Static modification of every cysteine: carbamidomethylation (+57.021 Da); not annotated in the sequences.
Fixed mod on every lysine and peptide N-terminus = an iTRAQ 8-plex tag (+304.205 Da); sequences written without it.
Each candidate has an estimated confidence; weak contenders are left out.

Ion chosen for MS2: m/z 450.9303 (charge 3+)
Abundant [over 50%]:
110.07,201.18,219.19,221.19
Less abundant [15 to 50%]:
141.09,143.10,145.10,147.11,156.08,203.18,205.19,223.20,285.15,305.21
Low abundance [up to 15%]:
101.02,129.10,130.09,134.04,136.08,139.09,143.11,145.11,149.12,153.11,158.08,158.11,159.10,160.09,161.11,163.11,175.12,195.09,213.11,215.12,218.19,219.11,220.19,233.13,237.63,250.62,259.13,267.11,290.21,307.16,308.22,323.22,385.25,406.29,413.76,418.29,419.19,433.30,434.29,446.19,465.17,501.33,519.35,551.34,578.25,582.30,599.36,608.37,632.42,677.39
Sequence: LTLHGLQQH - about even, 45%
Precursor neutral mass: 1349.769 Da
Ion assignments: Imm-H = 110.07, y1 = 156.08, b1 = 418.29, b5^2 = 413.76, b2-18 = 501.33, b2 = 519.35, b4^2 = 385.25, b3 = 632.42, y5 = 582.30, y2-17 = 267.11

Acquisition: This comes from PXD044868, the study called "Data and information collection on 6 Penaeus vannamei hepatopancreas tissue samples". Sample organism: Penaeus vannamei. Conditions of this sample: material: hepatopancreas; treatment: white spot syndrome virus infection; time: 12 h post infection. Cleaved with trypsin. Instrument for these spectra: Q Exactive HF.